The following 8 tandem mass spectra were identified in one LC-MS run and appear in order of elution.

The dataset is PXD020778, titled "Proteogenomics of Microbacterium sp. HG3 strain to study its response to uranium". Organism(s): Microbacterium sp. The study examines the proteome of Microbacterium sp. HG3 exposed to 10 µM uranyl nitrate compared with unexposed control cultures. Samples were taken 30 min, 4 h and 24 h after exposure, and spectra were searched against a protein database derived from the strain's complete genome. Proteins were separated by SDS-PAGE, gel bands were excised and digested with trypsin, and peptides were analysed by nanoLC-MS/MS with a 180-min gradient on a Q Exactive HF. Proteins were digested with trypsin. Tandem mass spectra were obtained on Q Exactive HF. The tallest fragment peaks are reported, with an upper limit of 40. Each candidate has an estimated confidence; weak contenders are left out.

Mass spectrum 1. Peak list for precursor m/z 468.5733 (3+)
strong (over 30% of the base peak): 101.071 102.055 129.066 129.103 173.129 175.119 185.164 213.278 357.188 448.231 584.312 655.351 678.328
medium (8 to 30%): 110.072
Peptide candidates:
- RAEVQAATEAAMR, 99%
Mods: none
Monoisotopic mass: 1402.6987 Da
Neutral mass: 1402.698 Da
Annotated peaks: 101.071 = imm Q, 102.055 = imm E, 175.119 = y1, 357.188 = b3, 448.231 = y4, 584.312 = b5, 655.351 = b6, 678.328 = y6

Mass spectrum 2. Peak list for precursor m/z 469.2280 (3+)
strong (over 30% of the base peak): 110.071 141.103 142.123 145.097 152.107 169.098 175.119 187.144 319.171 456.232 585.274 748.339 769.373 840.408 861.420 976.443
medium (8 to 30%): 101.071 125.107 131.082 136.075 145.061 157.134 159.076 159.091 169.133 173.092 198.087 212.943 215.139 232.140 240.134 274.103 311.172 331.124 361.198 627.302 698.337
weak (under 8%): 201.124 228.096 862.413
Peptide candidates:
- LTGSADLYEHSGR, 99%
Mods: none
Monoisotopic mass: 1404.6634 Da
Neutral mass: 1404.662 Da
Annotated peaks: 110.071 = imm H, 131.082 = int. TG-CO, 136.075 = imm Y, 145.061 = int. GS, 159.076 = int. TG, 175.119 = y1, 187.144 = a2, 215.139 = b2, 232.140 = y2, 274.103 = int. SAD, 319.171 = y3, 331.124 = int. GSAD, 456.232 = y4, 585.274 = y5, 748.339 = y6, 861.420 = y7, 976.443 = y8

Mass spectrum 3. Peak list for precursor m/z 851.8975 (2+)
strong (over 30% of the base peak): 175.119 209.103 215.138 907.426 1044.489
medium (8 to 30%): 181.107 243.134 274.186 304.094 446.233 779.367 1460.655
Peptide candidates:
- EIMGDIHGAAFDAAER, 90%
Mods: none
Monoisotopic mass: 1701.7781 Da
Neutral mass: 1701.780 Da
Annotated peaks: 175.119 = y1, 215.138 = a2, 243.134 = b2, 304.094 = int. MGD, 446.233 = y4, 779.367 = y7, 907.426 = y9, 1044.489 = y10, 1460.655 = y14

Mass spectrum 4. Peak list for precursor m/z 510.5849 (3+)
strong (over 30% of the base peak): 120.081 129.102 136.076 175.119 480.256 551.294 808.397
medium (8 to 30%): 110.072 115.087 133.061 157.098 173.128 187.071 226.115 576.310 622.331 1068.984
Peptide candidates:
- GVMAYTVGEAAGTFR, 90%
Mods: none
Monoisotopic mass: 1528.7344 Da
Neutral mass: 1528.733 Da
Annotated peaks: 120.081 = imm F, 129.102 = a2, 136.076 = imm Y, 157.098 = b2, 175.119 = y1, 187.071 = int. GE, 480.256 = y4, 551.294 = y5, 622.331 = y6, 808.397 = y8

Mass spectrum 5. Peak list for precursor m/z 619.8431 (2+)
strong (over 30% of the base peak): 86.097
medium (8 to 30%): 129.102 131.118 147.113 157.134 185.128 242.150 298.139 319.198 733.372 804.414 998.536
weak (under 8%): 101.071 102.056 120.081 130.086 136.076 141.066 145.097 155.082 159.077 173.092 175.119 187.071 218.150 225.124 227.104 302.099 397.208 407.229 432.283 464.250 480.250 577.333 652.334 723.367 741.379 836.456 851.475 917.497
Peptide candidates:
- IQFSSVLGPYK, 99%
Mods: none
Monoisotopic mass: 1237.6707 Da
Neutral mass: 1237.672 Da
Annotated peaks: 86.097 = imm L/I, 101.071 = imm Q, 120.081 = imm F, 129.102 = y1-H2O, 130.086 = y1-NH3, 136.076 = imm Y, 147.113 = y1, 225.124 = b2-NH3, 242.150 = b2, 407.229 = y3, 464.250 = y4, 577.333 = y5

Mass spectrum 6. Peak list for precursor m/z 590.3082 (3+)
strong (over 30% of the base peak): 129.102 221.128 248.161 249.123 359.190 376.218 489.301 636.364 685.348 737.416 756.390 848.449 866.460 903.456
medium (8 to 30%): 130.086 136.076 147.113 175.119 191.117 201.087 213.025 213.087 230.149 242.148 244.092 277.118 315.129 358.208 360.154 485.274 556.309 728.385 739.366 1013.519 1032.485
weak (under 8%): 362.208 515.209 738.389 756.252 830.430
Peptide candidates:
- KLNEAEAFETFLQTK, 99%
Mods: none
Monoisotopic mass: 1767.9043 Da
Neutral mass: 1767.903 Da
Annotated peaks: 129.102 = y1-H2O, 130.086 = y1-NH3, 147.113 = y1, 201.087 = int. EA, 221.128 = int. TF-CO, 230.149 = y2-H2O, 242.148 = int. LQ, 244.092 = int. NE, 248.161 = y2, 249.123 = int. TF, 277.118 = int. FE, 315.129 = int. NEA, 358.208 = y3-H2O, 359.190 = y3-NH3, 362.208 = int. TFL, 376.218 = y3, 485.274 = b4, 489.301 = y4, 556.309 = b5, 636.364 = y5, 685.348 = b6, 737.416 = y6, 738.389 = b7-H2O, 739.366 = b7-NH3, 756.390 = b7, 848.449 = y7-H2O, 866.460 = y7, 903.456 = b8, 1013.519 = y8, 1032.485 = b9

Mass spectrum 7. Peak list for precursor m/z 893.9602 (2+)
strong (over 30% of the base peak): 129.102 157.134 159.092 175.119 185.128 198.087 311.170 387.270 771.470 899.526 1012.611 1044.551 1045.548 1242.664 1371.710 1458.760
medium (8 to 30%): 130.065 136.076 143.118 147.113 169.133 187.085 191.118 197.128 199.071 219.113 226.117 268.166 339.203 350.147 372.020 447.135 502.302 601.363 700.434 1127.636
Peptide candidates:
- QSISEDDIQAVVDVLR, 99%
Mods: none
Monoisotopic mass: 1785.9109 Da
Neutral mass: 1785.906 Da
Annotated peaks: 175.119 = y1, 198.087 = b2-H2O, 199.071 = b2-NH3, 311.170 = b3-H2O, 387.270 = y3, 447.135 = int. SEDD, 502.302 = y4, 601.363 = y5, 700.434 = y6, 771.470 = y7, 899.526 = y8, 1012.611 = y9, 1127.636 = y10, 1242.664 = y11, 1371.710 = y12

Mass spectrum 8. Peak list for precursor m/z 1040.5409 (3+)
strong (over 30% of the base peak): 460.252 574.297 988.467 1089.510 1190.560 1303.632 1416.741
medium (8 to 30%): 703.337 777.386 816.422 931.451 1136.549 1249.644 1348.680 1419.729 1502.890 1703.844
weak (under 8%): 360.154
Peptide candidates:
- YQESLRPFDIVAGQVLLTTGDLENPTSR, 99%
Mods: none
Monoisotopic mass: 3118.5935 Da
Neutral mass: 3118.601 Da
Annotated peaks: 360.154 = int. PFD, 460.252 = y4, 574.297 = y5, 703.337 = y6, 777.386 = b6, 816.422 = y7, 931.451 = y8, 988.467 = y9, 1089.510 = y10, 1136.549 = b9, 1190.560 = y11, 1249.644 = b10, 1303.632 = y12, 1348.680 = b11, 1416.741 = y13, 1419.729 = b12, 1703.844 = b15